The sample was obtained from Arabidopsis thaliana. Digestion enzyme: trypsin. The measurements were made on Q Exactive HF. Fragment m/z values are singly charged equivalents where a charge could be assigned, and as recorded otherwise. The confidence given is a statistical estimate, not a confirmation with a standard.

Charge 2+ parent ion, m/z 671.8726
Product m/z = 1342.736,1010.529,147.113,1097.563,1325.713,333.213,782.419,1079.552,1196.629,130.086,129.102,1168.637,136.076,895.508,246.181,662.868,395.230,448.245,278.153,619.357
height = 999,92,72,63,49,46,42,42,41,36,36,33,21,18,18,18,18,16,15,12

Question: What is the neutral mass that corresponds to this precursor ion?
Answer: 1341.731 Da, obtained as 2 × (m/z − 1.00728).

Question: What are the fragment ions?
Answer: 147.113 [y1 +K], 246.181 [y2 +V], 333.213 [y3 +S], 448.245 [y4 +D], 619.357 [b5], 782.419 [b6 +Y], 895.508 [b7 +L], 1010.529 [b8 +D], 1097.563 [b9 +S], 1196.629 [b10 +V], 129.102 [y1-H2O], 130.086 [y1-NH3], 1079.552 [b9-H2O], 1168.637 [a10], 662.868 [parent-H2O++], 1342.736 [parent], 136.076 [imm. Y]

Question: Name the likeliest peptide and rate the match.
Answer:
#1 RVYLSYLDSVK (prob. 99%)

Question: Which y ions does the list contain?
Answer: y1, y2, y3 and y4.

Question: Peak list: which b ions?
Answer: b5, b6, b7, b8, b9 and b10.

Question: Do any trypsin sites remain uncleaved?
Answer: n = 1; after R1.